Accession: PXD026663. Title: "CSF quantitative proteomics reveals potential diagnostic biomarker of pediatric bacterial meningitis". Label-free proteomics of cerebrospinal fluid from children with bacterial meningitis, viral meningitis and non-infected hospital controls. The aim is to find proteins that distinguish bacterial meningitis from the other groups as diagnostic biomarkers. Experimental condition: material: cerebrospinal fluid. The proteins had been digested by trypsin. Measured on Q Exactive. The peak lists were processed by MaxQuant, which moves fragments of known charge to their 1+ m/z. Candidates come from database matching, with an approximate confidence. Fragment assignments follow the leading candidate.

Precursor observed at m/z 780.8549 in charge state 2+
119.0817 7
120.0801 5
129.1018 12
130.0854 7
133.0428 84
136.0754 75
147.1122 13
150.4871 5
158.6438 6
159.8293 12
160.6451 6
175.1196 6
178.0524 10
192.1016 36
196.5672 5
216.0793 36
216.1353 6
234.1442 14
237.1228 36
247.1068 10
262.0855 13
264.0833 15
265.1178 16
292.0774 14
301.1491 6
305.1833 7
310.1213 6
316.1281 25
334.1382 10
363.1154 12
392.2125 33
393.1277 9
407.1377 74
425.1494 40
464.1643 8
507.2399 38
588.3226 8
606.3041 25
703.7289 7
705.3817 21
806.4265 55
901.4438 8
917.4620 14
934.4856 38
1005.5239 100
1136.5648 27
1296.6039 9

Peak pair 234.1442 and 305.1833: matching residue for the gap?
Spacing 71.0391 -> alanine (A), residue mass 71.0371.

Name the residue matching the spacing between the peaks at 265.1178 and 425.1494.
The step is 160.0316; cysteine (C) with carbamidomethylation has residue mass 160.0306 and matches it.

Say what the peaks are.
  129.1018 y1-H2O+
  130.0854 y1-NH3+
  133.0428 immonium C(cam)
  136.0754 immonium Y
  147.1122 y1+
  216.1353 y2-H2O+
  234.1442 y2+
  237.1228 a2+
  247.1068 b2-H2O+
  262.0855 internal TC(+57.02)
  264.0833 internal C(+57.02)M-CO
  265.1178 b2+
  292.0774 internal C(+57.02)M
  301.1491 internal AQT
  305.1833 y3+
  363.1154 internal C(+57.02)MA
  392.2125 y4+
  393.1277 internal TC(+57.02)M
  407.1377 b3-H2O+
  425.1494 b3+
  464.1643 internal TC(+57.02)MA
  507.2399 y5+
  606.3041 y6+
  705.3817 y7+
  806.4265 y8+
  917.4620 y9-NH3+
  934.4856 y9+
  1005.5239 y10+
  1136.5648 y11+
  1296.6039 y12+

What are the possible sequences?
  YTC(+57.02)MAQTVVDSASK (prob. 0.99)

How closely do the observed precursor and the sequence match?
Expected m/z 780.8553; deviation -0.5 ppm.

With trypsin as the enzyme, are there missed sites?
There are none.